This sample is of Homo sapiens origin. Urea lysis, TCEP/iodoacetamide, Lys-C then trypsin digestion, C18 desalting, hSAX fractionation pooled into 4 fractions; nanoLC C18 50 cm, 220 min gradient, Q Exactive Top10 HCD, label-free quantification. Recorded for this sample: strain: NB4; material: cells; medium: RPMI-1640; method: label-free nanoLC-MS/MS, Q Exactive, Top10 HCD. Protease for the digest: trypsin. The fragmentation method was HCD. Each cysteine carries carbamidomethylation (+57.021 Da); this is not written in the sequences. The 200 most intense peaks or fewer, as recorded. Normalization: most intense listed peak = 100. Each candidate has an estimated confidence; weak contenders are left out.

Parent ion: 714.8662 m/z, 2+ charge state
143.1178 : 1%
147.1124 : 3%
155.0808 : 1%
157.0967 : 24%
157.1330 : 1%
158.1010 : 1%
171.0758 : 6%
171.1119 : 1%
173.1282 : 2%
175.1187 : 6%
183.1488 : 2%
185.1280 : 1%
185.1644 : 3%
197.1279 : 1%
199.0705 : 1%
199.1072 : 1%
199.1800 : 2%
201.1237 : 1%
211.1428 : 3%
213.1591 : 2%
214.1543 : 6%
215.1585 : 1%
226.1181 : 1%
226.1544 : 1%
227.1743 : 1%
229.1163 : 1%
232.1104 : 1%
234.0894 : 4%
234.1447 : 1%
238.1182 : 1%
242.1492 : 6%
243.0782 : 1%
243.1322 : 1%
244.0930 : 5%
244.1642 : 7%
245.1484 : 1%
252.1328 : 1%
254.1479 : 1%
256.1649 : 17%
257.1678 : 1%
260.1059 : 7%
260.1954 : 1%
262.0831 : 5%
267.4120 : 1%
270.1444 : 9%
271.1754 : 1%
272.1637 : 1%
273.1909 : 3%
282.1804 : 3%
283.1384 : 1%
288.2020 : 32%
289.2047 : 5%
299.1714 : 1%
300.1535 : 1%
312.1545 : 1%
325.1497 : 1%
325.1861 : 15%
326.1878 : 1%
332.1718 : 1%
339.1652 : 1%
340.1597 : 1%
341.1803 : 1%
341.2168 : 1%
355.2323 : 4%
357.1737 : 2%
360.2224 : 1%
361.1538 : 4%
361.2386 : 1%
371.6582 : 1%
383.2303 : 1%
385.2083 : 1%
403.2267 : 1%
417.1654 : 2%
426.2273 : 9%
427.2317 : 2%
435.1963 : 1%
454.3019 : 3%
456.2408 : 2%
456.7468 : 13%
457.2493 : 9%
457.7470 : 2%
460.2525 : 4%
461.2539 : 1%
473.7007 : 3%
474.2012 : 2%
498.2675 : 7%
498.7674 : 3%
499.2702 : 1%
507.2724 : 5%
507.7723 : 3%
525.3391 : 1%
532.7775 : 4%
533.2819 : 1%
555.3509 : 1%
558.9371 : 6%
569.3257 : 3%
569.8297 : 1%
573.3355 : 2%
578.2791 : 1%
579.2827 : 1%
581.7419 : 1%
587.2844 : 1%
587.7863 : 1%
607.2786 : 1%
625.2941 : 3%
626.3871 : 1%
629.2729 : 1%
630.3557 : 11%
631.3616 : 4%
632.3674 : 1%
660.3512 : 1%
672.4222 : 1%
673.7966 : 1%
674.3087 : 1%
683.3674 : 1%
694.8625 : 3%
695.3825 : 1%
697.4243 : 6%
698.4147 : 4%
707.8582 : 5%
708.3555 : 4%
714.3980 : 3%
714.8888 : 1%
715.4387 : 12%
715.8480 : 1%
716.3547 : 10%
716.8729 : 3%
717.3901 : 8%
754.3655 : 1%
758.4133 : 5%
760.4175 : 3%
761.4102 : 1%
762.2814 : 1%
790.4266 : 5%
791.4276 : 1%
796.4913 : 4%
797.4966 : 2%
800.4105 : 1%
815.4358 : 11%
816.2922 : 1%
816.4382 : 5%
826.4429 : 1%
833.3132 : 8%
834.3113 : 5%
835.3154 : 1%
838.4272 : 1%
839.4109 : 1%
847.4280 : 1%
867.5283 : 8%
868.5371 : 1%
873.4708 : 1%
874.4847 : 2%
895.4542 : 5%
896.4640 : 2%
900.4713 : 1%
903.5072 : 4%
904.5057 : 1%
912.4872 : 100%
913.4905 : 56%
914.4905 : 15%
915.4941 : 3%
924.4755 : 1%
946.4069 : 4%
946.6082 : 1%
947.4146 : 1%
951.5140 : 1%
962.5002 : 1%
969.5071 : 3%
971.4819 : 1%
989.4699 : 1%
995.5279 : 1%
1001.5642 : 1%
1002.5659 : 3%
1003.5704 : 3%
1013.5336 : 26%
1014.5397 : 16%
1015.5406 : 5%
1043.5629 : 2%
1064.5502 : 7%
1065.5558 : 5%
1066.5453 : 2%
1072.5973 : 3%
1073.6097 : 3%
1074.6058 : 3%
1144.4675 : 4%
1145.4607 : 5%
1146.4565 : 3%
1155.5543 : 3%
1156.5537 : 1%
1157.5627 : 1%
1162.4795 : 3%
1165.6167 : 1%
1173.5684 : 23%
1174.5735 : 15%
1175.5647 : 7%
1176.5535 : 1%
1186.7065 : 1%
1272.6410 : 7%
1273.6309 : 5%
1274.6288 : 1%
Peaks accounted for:
m/z 912.49: y9
m/z 913.49: y9 isotope
m/z 288.20: y2
m/z 1013.53: y10
m/z 157.10: b1
m/z 1173.57: y11
m/z 256.16: b2
m/z 1014.54: y10 isotope
m/z 914.49: y9 2nd isotope
m/z 1174.57: y11 isotope
m/z 456.75: y9^2+
m/z 630.36: y6
m/z 815.44: y8
m/z 457.25: y9^2+ isotope
m/z 260.11: internal-VC
m/z 498.27: y10-H2O^2+
m/z 1272.64: y12
m/z 175.12: y1
m/z 1015.54: y10 2nd isotope
m/z 758.41: y7
m/z 507.27: y10^2+
m/z 895.45: y9-NH3
m/z 262.08: internal-CT
m/z 816.44: y8 isotope
m/z 289.20: y2 isotope
m/z 631.36: y6 isotope
m/z 460.25: y4
m/z 234.09: internal-CT-CO
m/z 361.15: internal-VCT
m/z 915.49: y9 3rd isotope
m/z 498.77: y10-H2O^2+ isotope
m/z 507.77: y10^2+ isotope
m/z 1155.55: y11-H2O
m/z 573.34: y5
m/z 896.46: y9-NH3 isotope
m/z 457.75: y9^2+ 2nd isotope
m/z 283.14: internal-PGQ
m/z 1156.55: y11-H2O isotope
m/z 257.17: b2 isotope
m/z 158.10: b1 isotope
m/z 171.11: internal-GL
m/z 995.53: y10-H2O
m/z 201.12: internal-DL-CO
m/z 499.27: y10-H2O^2+ 2nd isotope
m/z 232.11: internal-VC-CO
m/z 578.28: y11-H2O^2+
m/z 1157.56: y11-H2O 2nd isotope
m/z 155.08: internal-PG
m/z 632.37: y6 2nd isotope
m/z 587.28: y11^2+
m/z 143.12: internal-GL-CO
m/z 199.11: internal-TP
m/z 461.25: y4 isotope
m/z 299.17: internal-QGL
m/z 403.23: y3
m/z 587.79: y11^2+ isotope
m/z 271.18: y2-NH3
m/z 229.12: internal-DL
m/z 340.16: internal-PGQG
Peptide candidates:
1) [+43.0058]-IVCTPGQGLGDLR [firm, 99%]
Formula: C59H101N19O20S
Calculated mass: 1427.7191 Da
Bond coverage: 12 of 12
Protein match: Transportin-3 (TNPO3, Q9Y5L0)
Protein positions: 310-322
Residues the ladder does not order: none